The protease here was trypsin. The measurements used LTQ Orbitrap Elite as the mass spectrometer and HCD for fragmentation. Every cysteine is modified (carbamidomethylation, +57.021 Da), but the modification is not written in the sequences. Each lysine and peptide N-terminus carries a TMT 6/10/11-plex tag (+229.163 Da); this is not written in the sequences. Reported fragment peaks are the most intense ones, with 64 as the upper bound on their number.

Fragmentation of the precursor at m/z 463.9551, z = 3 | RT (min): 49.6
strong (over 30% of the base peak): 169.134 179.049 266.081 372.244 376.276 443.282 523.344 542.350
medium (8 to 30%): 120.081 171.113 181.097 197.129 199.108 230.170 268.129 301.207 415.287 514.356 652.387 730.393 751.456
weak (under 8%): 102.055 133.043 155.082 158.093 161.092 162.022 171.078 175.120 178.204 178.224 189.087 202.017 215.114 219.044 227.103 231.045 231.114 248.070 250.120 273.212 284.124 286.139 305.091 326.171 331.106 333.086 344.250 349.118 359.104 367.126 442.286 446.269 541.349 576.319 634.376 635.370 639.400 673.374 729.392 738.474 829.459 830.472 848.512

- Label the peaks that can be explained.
  376.276 y1 +K
523.344 y2 +F
652.387 y3 +E
751.456 y4 +V
848.512 y5 +P
301.207 b1 +A
372.244 b2 +A
443.282 b3 +A
542.350 b4 +V
639.400 b5 +P
738.474 b6 +V
634.376 y3-H2O
273.212 a1
344.250 a2
415.287 a3
514.356 a4
169.134 int. VP-CO
171.113 int. AV
197.129 int. VP
326.171 int. PVE
102.055 imm. E
120.081 imm. F
230.170 tag ion

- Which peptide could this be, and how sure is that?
  AAAVPVEFK
Est. probability: 99%

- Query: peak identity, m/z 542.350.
  m/z 542.350 is due to b4, that is, the first 4 residues (AAAV), charge 1+.

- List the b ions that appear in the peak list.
  b1, b2, b3, b4, b5 and b6.

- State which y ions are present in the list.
  y1, y2, y3, y4 and y5.

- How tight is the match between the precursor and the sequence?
  The m/z calculates to 463.9551, so the error is +0.1 ppm.